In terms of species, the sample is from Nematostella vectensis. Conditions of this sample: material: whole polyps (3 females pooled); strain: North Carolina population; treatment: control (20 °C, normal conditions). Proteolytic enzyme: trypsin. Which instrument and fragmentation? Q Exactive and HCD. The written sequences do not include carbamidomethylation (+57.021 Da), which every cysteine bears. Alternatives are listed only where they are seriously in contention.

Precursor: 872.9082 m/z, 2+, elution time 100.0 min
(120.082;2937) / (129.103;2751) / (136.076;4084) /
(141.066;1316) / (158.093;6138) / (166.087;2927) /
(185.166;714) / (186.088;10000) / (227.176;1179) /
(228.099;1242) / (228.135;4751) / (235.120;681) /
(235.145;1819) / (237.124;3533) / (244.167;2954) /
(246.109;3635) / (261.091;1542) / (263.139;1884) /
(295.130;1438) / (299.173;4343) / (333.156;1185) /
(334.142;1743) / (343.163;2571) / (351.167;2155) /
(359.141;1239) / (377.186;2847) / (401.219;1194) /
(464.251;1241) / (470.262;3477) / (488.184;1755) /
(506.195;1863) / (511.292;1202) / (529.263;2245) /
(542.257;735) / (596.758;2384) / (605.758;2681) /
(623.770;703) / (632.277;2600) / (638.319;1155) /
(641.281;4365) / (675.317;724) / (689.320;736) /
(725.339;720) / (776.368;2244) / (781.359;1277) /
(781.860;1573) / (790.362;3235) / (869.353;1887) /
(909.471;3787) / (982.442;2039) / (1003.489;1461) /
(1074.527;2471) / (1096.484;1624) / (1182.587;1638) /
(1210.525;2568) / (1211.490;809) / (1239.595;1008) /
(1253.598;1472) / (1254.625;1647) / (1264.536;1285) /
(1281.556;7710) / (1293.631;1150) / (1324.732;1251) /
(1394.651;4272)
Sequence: SGTMEPHELNNALNAF (99%)
PTMs: none; Theoretical neutral mass: 1743.7886 Da; Backbone bonds with an ion: 10 of 15; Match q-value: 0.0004; Neutral mass: 1743.802 Da; Specificity: one end was not made by the enzyme; Residues the ladder does not order: S1-T3, M4-E5, P6-E8
Ions assigned: 166.09 (y1 +F); 237.12 (y2 +A); 351.17 (y3 +N); 464.25 (y4 +L); 1239.60 (y11); 246.11 (b3 +SGT); 506.20 (b5 +ME); 869.35 (b8 +PHE); 982.44 (b9 +L); 1096.48 (b10 +N); 1210.53 (b11 +N); 605.76 (b11++); 1281.56 (b12 +A); 641.28 (b12++); 1394.65 (b13 +L); 790.36 (b15++ +NA); 333.16 (y3-H2O); 334.14 (y3-NH3); 228.10 (b3-H2O); 359.14 (b4-H2O); 488.18 (b5-H2O); 596.76 (b11-H2O++); 1264.54 (b12-NH3); 632.28 (b12-H2O++); 689.32 (b13-NH3++); 781.36 (b15-H2O++); 781.86 (b15-NH3++); 158.09 (int. NA-CO); 186.09 (int. NA); 228.14 (int. LN); 235.12 (int. PH); 261.09 (int. ME); 299.17 (int. NAL); 120.08 (imm F)